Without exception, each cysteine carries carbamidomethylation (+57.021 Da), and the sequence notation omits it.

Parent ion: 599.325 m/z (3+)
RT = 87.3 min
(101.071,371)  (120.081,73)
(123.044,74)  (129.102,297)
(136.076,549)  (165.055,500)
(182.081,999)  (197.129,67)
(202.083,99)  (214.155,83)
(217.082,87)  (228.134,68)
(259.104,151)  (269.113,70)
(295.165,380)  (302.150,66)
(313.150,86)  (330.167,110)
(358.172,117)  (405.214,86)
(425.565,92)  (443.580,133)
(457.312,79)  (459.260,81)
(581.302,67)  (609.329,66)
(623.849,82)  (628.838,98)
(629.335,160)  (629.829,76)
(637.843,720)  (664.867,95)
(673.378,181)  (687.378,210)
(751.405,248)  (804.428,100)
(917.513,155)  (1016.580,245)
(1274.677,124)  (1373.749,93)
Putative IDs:
- KSKIMSELVSNGVQIY (very strong)
PTMs: none
Elemental formula: C79H134N20O25S
Intensity explained: 73%
Protein match: Septin-11 (SEPTIN11, Q9NVA2)
Location: 197-212
Organism: Homo sapiens
Precursor neutral mass: 1794.953 Da
Order not fixed by the main ion series: K1-I4, M5-E7, S10-N11
Peak identities:
mz,ion
101.07,immonium Q
136.08,immonium Y
182.08,y1
202.08,int(SN)
217.08,int(SE)
228.13,int(VQ)
259.10,int(SNG)
295.17,y2
330.17,int(SEL)
358.17,int(VSNG)
405.21,y3-H2O
457.31,b4
459.26,b8(2+)
609.33,b11(2+)
628.84,b12-H2O(2+)
629.34,b12-NH3(2+)
637.84,b12(2+)
687.38,b13(2+)
751.41,b14(2+)
804.43,b7
917.51,b8
1016.58,b9
1274.68,b12
1373.75,b13

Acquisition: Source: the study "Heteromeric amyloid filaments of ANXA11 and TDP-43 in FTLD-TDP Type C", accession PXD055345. The sample originates from Homo sapiens. The protease here was chymotrypsin. Instrument and fragmentation method: Q Exactive Plus, HCD.